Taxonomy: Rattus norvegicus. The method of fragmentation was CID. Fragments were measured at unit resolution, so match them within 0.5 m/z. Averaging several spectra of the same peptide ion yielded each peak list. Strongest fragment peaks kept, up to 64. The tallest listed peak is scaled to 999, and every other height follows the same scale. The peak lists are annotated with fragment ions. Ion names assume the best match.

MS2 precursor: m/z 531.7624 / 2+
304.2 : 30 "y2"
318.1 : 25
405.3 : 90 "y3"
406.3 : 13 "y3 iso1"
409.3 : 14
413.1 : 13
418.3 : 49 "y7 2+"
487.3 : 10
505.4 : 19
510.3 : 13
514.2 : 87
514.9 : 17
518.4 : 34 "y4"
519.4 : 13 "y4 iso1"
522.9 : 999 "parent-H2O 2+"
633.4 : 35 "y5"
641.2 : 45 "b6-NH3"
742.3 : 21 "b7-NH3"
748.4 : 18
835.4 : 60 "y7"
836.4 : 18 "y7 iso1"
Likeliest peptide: RASDDLTER
Conf.: firm, 99%
Modified residues: none
Elemental formula: C41H71N15O18
Stretches of unproven order: R1-A2, S3-D4, E8-R9